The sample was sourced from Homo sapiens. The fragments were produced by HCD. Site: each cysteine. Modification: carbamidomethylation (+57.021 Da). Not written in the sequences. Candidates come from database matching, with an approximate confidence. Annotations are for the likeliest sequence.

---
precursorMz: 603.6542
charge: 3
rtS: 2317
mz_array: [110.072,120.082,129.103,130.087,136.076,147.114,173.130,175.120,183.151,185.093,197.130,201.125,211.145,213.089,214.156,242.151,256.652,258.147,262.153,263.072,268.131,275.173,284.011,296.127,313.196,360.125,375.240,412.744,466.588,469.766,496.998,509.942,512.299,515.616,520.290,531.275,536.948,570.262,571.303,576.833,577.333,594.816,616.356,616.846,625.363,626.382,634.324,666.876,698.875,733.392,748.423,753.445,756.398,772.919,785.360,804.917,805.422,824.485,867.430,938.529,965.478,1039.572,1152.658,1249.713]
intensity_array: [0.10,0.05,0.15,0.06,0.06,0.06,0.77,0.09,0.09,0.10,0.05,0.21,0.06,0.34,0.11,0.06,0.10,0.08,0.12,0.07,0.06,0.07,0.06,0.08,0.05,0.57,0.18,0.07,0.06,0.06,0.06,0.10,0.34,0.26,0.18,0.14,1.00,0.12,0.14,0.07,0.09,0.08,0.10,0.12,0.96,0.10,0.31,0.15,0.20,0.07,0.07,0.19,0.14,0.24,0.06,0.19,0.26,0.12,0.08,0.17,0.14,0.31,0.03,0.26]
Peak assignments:
y1	175.12
y2	262.15
y3	375.24
y4	512.30
y4²⁺	256.65
y5²⁺	313.20
y6	753.45
y7	824.49
y7²⁺	412.74
y8	938.53
y8²⁺	469.77
y9	1039.57
y9²⁺	520.29
y10	1152.66
y10²⁺	576.83
y11	1249.71
y11²⁺	625.36
y12²⁺	698.88
y13²⁺	756.40
y14²⁺	804.92
y14³⁺	536.95
b2	201.13
y11-H2O²⁺	616.36
y11-NH3²⁺	616.85
y12-CH4SO²⁺	666.88
y14-CH4SO²⁺	772.92
a2	173.13
int PL-CO	183.15
int PD-CO	185.09
int VP	197.13
int PL	211.15
int PD	213.09
int QL-CO	214.16
int QL	242.15
int DM(+15.99)	263.07
int PDM(+15.99)	360.13
int PDM(+15.99)PL	570.26
Imm-H	110.07
y10²⁺ M+1	577.33
y14²⁺ M+1	805.42
Peptide: TVPDM(+15.99)PLTNAQLHLSR, secure
PTMs: oxidation on M5
Chemical formula: C77H129N23O25S
Precursor error: +8.7 ppm
Share of listed intensity explained: 78%
Organism: Homo sapiens
Observed mass: 1807.941 Da